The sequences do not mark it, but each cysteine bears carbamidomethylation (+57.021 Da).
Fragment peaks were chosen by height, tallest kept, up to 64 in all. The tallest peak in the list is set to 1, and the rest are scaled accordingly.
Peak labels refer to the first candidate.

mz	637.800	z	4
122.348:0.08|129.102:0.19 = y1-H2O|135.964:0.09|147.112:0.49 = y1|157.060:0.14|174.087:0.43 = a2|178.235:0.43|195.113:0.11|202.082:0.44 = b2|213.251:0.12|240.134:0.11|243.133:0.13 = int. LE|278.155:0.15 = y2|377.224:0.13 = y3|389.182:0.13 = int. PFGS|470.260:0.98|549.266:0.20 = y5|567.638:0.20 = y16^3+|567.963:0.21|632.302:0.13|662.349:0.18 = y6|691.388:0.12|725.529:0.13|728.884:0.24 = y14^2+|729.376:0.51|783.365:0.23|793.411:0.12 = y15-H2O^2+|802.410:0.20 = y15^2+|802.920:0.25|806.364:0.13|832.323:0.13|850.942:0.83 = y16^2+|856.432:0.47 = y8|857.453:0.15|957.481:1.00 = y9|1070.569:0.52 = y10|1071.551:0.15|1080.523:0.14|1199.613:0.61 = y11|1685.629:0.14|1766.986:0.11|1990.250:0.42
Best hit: NSGCDDKAPFGSLELTGHLGDVMK
Confidence: 99%
Modified residues: only the fixed ones
Chemical formula: C107H170N30O38S2
Share of listed intensity explained: 57%
Backbone bonds with an ion: 13 of 23
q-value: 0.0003
Precursor neutral mass: 2547.171 Da
Stretches of unproven order: N1-S2, G3-A8, G11-L13, G17-H18, G20-D21

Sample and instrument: Organisms in this study: Spodoptera frugiperda and Trichoplusia ni. Recorded for this sample: strain: High Five; material: cells; extract: tryptic peptides, high pH reversed-phase prefractionated; method: MaxQuant Andromeda peak list, HCD FTMS. Proteolysis: trypsin. Fragment m/z values are singly charged equivalents where a charge could be assigned, and as recorded otherwise.